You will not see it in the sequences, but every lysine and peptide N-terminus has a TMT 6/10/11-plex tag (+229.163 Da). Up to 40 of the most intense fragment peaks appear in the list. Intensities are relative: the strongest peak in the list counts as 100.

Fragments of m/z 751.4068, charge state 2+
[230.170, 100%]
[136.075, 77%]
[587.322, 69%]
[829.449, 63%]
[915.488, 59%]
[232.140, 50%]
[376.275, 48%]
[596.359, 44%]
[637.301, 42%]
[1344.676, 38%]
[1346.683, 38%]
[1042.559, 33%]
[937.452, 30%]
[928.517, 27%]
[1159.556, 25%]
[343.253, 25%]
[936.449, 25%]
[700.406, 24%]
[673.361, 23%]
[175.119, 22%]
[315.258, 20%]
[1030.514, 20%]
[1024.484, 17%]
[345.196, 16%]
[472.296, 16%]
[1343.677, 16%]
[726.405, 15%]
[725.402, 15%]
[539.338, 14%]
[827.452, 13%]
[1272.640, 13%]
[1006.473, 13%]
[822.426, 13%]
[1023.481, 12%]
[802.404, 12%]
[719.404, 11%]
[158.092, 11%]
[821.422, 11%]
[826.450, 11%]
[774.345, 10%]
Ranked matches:
  LEDIEVNVEGR | 99%
Molecular formula: C61[13C]4H109N16[15N]O23
Precursor error: +0.2 ppm
Explained intensity: 53%
Cleavages seen: 9 of 10
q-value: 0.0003
Fragment annotation:
y1-NH3: 158.092
y1: 175.119
intact tag: 230.170
y2: 232.140
a1: 315.258
b1: 343.253
b2: 472.296
b3: 587.322
y6: 673.361
b4: 700.406
y7: 802.404
b5: 829.449
y8: 915.488
b6: 928.517
y9: 1030.514
b7: 1042.559
y10: 1159.556

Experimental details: Species sampled: Drosophila melanogaster. The proteins underwent trypsin digestion. MS2 spectra: HCD, acquired on Orbitrap Fusion.